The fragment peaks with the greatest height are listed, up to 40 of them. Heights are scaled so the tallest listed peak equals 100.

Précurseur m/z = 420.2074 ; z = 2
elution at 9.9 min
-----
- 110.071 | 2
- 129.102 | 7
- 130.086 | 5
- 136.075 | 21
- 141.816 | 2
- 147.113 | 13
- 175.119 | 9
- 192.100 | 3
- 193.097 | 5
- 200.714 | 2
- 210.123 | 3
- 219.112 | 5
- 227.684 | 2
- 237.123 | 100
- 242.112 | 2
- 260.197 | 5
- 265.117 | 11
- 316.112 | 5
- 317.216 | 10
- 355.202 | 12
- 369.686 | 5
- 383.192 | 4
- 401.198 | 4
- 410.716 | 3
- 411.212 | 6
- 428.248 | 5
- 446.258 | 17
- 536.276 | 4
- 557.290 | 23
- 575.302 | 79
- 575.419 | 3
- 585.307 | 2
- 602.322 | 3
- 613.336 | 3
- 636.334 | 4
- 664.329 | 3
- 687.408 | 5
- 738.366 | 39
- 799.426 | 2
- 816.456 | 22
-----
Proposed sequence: TYEEGLK (prob. 0.90)
Modifications: none | Chemical formula: C37H58N8O14 | Theoretical neutral mass: 838.4072 Da | Mass error: -8.3 ppm | Cleavages seen: 6 of 6 | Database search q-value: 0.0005 | Observed mass: 838.400 Da | Order not shown by the fragments: none
Identified fragments:
237.123 → a2+
575.302 → y5+
738.366 → y6+
557.290 → y5-H2O+
136.075 → Y immonium
446.258 → y4+
147.113 → y1+
265.117 → b2+
317.216 → y3+
129.102 → y1-H2O+
369.686 → y6++
428.248 → y4-H2O+
316.112 → int EEG
130.086 → y1-NH3+
260.197 → y2+

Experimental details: Taxon: Homo sapiens. Sample conditions: material: colon biopsy tissue; clinical group: severe ulcerative colitis; treatment: none (no infliximab history). Cleaved with trypsin. The fragmentation method was HCD, and the measurements were made on Orbitrap Exploris 480.